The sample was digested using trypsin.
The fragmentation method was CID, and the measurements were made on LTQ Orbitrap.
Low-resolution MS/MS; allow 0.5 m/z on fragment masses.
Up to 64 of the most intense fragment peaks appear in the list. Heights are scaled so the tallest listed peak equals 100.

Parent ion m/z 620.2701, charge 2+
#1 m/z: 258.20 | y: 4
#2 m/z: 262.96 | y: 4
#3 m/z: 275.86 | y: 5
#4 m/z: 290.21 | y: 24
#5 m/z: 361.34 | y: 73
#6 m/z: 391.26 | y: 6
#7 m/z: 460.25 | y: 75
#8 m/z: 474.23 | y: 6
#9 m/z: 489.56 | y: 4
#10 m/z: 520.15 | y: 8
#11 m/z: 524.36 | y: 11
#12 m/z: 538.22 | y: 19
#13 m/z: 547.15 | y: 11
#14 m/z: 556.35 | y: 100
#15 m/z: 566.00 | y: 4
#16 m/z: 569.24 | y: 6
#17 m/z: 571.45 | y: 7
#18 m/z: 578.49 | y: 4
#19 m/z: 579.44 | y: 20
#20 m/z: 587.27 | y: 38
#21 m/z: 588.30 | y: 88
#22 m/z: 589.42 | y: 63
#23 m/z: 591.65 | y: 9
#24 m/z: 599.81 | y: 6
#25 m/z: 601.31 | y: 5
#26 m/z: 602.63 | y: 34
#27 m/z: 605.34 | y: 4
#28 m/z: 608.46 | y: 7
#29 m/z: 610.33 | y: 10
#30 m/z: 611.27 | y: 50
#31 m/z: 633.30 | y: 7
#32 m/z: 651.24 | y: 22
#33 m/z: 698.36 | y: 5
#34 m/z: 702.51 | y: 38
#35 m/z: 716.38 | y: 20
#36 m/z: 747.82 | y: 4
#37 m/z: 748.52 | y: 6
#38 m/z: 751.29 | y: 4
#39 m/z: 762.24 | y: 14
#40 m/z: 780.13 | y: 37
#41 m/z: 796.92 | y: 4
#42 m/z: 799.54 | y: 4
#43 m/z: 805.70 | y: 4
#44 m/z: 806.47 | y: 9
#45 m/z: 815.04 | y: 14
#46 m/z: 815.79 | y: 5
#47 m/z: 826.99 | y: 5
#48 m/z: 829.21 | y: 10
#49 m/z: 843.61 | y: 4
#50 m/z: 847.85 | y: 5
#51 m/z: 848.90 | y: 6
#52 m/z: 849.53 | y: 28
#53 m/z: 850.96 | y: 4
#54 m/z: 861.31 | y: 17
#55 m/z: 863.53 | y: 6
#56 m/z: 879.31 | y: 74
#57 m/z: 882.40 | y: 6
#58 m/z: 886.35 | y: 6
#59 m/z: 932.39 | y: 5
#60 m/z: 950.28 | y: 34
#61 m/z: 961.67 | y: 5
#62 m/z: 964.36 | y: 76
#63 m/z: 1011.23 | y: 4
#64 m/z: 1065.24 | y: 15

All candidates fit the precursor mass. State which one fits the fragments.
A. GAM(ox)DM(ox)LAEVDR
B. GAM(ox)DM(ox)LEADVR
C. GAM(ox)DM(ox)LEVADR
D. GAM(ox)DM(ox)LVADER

(C)

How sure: very strong
Assignments:
mz,ion
290.21,y2
361.34,y3
460.25,y4
702.51,y6
849.53,y7
964.36,y8
556.35,y9^2
591.65,y10^2
391.26,b4
538.22,b5
651.24,b6
780.13,b7
879.31,b8
950.28,b9
1065.24,b10
258.20,b3-H2O
520.15,b5-H2O
633.30,b6-H2O
762.24,b7-H2O
861.31,b8-H2O
932.39,b9-H2O
611.27,precursor-H2O^2